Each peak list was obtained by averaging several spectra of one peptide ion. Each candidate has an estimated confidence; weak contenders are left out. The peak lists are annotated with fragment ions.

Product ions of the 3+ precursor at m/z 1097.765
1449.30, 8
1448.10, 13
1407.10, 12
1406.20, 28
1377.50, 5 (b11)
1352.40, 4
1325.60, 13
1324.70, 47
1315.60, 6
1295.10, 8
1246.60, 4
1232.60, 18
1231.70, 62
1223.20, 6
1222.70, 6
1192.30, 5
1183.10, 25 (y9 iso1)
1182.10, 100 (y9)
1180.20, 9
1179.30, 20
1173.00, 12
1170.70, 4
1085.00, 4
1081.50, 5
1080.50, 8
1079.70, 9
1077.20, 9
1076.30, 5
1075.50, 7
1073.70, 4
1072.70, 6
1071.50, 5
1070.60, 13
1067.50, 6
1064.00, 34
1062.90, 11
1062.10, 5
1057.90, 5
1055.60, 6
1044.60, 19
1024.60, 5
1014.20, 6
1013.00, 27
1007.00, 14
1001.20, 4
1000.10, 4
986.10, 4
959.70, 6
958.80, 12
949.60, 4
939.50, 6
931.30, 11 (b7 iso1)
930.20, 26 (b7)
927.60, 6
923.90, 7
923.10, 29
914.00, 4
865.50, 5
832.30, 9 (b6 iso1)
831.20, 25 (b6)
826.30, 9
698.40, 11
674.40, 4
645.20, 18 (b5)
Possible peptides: {"C[Pyro-carbamidomethyl]IPQYWVC[Carbamidomethyl]DGDADC[Carbamidomethyl]SDALDELQNC[Carbamidomethyl]TM[Oxidation]R": "90%"}
Calculated mass: 3290.2719 Da; Matched intensity: 26%; Bonds covered: 5 of 26; Protein: Low-density lipoprotein receptor-related protein 2 (Lrp2, P98158); Position in protein: 2967-2993; Organism: Rattus norvegicus; Residues whose order the peaks leave open: C1-Y5, C8-D11, A12-L18, D19-R27

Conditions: The specimen is from Rattus norvegicus. Fragmentation was done with CID. Fragment tolerance: 0.5 m/z.